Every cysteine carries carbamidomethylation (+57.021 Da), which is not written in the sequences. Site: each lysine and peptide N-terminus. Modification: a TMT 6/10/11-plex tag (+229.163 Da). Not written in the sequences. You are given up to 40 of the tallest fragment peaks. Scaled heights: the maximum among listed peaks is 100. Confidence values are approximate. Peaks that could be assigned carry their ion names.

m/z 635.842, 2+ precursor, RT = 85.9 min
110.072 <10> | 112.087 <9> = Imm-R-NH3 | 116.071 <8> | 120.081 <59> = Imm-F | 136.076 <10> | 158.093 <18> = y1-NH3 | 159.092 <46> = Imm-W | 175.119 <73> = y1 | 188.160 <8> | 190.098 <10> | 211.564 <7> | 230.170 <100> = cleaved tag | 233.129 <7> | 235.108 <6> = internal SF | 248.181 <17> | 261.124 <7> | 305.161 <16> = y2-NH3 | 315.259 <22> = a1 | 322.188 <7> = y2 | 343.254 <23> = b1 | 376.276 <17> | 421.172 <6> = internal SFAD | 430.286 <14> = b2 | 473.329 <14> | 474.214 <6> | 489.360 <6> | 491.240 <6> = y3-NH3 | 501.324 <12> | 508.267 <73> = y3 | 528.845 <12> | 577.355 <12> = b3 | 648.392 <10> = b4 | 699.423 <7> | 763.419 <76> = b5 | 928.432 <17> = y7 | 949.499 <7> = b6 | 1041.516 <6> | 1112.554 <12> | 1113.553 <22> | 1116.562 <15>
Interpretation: ISFADWFR, almost certain
Mods: only the fixed ones; Elemental formula: C59[13C]4H88N13[15N]O14; Theoretical neutral mass: 1269.6709 Da; Explained intensity: 74%; Precursor neutral mass: 1269.669 Da

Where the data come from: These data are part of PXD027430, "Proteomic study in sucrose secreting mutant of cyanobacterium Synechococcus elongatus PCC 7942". Sample origin: Synechococcus elongatus PCC 7942 = FACHB-805. Conditions of this sample: strain: PCC 7942. Proteins were digested with trypsin. Spectra from Q Exactive HF.